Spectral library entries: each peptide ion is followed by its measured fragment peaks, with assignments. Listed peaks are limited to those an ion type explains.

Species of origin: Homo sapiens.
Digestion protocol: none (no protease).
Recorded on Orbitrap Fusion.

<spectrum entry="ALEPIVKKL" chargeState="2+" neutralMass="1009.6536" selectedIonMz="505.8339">
<peaks>
<ion productMz="102.055" I="7" annotation="immonium E"/>
<ion productMz="132.102" I="8" annotation="y1"/>
<ion productMz="157.133" I="100" annotation="a2"/>
<ion productMz="185.128" I="55" annotation="b2"/>
<ion productMz="260.197" I="17" annotation="y2"/>
<ion productMz="310.212" I="14" annotation="internal PIV"/>
<ion productMz="388.290" I="19" annotation="y3"/>
<ion productMz="404.768" I="17" annotation="y7-H2O²⁺"/>
<ion productMz="438.307" I="19" annotation="internal PIVK"/>
<ion productMz="487.361" I="19" annotation="y4"/>
<ion productMz="566.405" I="14" annotation="internal PIVKK"/>
<ion productMz="697.497" I="70" annotation="y6"/>
<ion productMz="808.530" I="11" annotation="y7-H2O"/>
</peaks>
</spectrum>
Probability: 0.99

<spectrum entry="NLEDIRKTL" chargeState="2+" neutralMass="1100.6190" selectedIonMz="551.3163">
<peaks>
<ion productMz="132.102" I="4" annotation="y1"/>
<ion productMz="200.139" I="52" annotation="a2"/>
<ion productMz="201.123" I="10" annotation="internal DI-CO"/>
<ion productMz="211.107" I="4" annotation="b2-NH3"/>
<ion productMz="228.134" I="8" annotation="b2"/>
<ion productMz="229.118" I="20" annotation="internal DI"/>
<ion productMz="243.133" I="5" annotation="internal LE"/>
<ion productMz="357.177" I="6" annotation="b3"/>
<ion productMz="428.747" I="4" annotation="y7-H2O²⁺"/>
<ion productMz="494.294" I="7" annotation="y8²⁺"/>
<ion productMz="517.345" I="7" annotation="y4"/>
<ion productMz="630.429" I="65" annotation="y5"/>
<ion productMz="727.445" I="5" annotation="y6-H2O"/>
<ion productMz="745.456" I="48" annotation="y6"/>
<ion productMz="856.485" I="19" annotation="y7-H2O"/>
<ion productMz="874.499" I="100" annotation="y7"/>
<ion productMz="987.585" I="7" annotation="y8"/>
<ion productMz="1101.624" I="18" annotation="p"/>
</peaks>
</spectrum>
Probability: 0.99